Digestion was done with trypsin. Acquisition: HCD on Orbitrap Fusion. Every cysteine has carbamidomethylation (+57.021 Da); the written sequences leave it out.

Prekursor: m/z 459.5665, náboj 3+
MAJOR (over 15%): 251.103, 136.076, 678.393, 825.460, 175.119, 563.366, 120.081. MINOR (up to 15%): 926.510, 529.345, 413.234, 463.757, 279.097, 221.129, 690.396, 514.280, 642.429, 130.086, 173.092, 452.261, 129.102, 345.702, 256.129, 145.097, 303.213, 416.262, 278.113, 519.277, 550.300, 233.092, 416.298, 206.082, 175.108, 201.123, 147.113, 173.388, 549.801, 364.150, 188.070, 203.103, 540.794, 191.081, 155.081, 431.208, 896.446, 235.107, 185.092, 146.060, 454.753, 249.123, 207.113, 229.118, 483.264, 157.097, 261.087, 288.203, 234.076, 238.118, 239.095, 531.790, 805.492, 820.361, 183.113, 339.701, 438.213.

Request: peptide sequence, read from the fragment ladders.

Precursor record: m/z 459.5665 | charge 3+ | neutral mass 1375.678 Da.

The y series goes from the C-terminus, and its starting value is water plus a proton (19.018):
y1 175.119: +156.101 = R
y2 303.213: +128.094 = K
y3 416.298: +113.085 = L/I
y4 563.366: +147.068 = F
y5 678.393: +115.027 = D
y6 825.460: +147.067 = F
y7 926.510: +101.050 = T
The last y ion falls 450.17 short of MH+, which corresponds to an unresolved gap

The steps fix <gap 450.17>TFDFLKR, where a mass stands for residues that they leave open. Each L may be isoleucine.

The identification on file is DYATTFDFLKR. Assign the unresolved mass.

DYAT weighs 450.175, for the gap of 450.17.
The whole peptide comes to 1375.677 Da, against 1375.678 measured.

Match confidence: 0.99
Labelled peaks:
- y1, 175.119
- y2, 303.213
- y3, 416.298
- y4, 563.366
- y5, 678.393
- y5^2, 339.701
- y6, 825.460
- y6^2, 413.234
- y7, 926.510
- y7^2, 463.757
- y8^2, 514.280
- y9^2, 549.801
- b2, 279.097
- y7-H2O^2, 454.753
- y9-H2O^2, 540.794
- b2-H2O, 261.087
- a2, 251.103
- internal-AT-CO, 145.097
- internal-AT-H2O, 155.081
- internal-AT, 173.092
- internal-TT-CO, 175.108
- internal-TT-H2O, 185.092
- internal-TT, 203.103
- internal-YA-CO, 207.113
- internal-TF-CO, 221.129
- internal-YA, 235.107
- internal-TF, 249.123
- internal-TFD, 364.150
- immonium F, 120.081
- immonium Y, 136.076
- y9^2 iso1, 550.300